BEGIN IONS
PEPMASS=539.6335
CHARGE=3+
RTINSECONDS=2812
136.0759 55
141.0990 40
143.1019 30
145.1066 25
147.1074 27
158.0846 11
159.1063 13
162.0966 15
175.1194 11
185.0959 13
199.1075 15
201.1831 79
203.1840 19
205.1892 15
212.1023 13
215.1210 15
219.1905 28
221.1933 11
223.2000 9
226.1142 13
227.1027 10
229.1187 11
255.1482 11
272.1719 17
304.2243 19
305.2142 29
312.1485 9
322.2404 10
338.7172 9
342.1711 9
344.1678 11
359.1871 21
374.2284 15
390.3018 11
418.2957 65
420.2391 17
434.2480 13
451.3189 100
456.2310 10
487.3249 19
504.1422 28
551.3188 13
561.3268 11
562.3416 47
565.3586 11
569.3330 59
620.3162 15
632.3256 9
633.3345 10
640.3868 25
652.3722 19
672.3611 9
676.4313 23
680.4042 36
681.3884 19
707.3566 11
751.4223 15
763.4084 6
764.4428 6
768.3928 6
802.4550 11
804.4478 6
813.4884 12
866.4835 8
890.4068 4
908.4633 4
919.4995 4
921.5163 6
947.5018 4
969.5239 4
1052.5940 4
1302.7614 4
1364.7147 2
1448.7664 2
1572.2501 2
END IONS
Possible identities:
  (+304.21)-LFDAPEAPLPSR: 0.95
Mass error: -5.6 ppm
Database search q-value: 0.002
Neutral mass: 1615.879 Da
Assigned peaks: y1 = 175.1194 | whole tag = 305.2142 | y3-NH3 = 342.1711 | a1 = 390.3018 | b1 = 418.2957 | b2 = 565.3586 | y5 = 569.3330 | y6 = 640.3868 | b3 = 680.4042 | b4 = 751.4223 | y8 = 866.4835 | y9-H2O = 919.4995

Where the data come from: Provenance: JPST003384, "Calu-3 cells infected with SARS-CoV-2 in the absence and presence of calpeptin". The sample under study is from Homo sapiens. The sample: strain: Calu-3; material: cells. Digestion: trypsin. Run on TripleTOF 5600.